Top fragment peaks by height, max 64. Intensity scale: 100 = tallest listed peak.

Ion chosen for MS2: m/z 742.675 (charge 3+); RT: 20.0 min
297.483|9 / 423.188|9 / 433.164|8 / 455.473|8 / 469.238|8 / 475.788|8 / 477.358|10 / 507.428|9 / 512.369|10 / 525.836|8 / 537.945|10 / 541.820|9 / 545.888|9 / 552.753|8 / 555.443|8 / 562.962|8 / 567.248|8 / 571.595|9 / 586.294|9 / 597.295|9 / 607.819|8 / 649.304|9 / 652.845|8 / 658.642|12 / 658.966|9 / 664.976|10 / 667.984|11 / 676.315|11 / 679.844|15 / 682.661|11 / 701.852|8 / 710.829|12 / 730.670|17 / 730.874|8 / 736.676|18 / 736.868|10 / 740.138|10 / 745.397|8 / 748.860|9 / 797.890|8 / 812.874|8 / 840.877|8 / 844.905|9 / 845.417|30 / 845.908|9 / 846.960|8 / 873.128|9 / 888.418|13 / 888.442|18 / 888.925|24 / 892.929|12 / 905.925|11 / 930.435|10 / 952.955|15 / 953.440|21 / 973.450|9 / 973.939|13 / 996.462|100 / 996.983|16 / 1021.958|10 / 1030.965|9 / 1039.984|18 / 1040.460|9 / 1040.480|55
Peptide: FSSESSEANSPKSIVHEEVY - fairly confident
Calculated mass: 2225.0124 Da | Matched intensity: 30% | Cleavages seen: 8 of 19 | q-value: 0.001 | From protein: Seminal vesicle secretory protein 6 (Svs6, Q64356) | Position in protein: 35-54
Peaks accounted for:
888.442 → y7
736.868 → y13²⁺
844.905 → y15²⁺
888.418 → y16²⁺
952.955 → y17²⁺
996.462 → y18²⁺
1039.984 → y19²⁺
973.450 → b18²⁺
1030.965 → y19-H2O²⁺
433.164 → b4-H2O
736.676 → precursor-H2O³⁺
888.925 → y16²⁺ 13C

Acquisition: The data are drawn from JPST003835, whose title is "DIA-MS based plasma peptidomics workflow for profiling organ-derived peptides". Organism of origin: Mus musculus. Recorded for this sample: material: muscle; extract: endogenous peptide extract. Undigested sample; no protease applied. The instrument was timsTOF HT.